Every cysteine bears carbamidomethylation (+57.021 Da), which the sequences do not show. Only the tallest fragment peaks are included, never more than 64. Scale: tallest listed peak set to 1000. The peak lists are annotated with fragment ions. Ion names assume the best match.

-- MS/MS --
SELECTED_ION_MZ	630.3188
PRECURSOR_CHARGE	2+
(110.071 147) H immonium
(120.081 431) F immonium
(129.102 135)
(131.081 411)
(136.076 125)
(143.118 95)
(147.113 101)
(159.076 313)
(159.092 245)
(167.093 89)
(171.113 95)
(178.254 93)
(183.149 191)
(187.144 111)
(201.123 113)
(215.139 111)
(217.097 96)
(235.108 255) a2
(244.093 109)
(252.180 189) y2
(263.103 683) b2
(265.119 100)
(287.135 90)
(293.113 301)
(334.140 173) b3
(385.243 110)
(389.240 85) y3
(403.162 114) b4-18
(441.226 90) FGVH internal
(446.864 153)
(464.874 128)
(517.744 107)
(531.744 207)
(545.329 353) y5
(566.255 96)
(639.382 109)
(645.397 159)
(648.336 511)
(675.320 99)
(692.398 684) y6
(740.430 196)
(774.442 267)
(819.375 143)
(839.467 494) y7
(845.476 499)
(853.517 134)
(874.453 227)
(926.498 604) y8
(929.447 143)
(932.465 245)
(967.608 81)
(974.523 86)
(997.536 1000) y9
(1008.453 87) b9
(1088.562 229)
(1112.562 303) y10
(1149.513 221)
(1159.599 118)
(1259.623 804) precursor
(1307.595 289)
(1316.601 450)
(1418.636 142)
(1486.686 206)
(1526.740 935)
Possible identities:
* FDASFFGVHPK[Label:13C(6)15N(2)] | 99%
Formula: C55[13C]6H82N12[15N]2O15; Mass error: +0.3 ppm; Cleavages seen: 8 of 10; Protein's organism: Homo sapiens; Observed mass: 1258.623 Da; Order taken from the database: G7-V8, P10-K11

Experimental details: The sample was obtained from Homo sapiens. Sample conditions: strain: Jurkat T cells with heavy-labelled Raji B cells; material: PD-1-OST affinity-purified complexes from cell lysate; extract: Strep-Tactin affinity purification. The digestion used trypsin. The instrument used was Orbitrap Fusion Lumos. Fragment peaks have been charge-reduced to 1+ wherever their charge could be determined.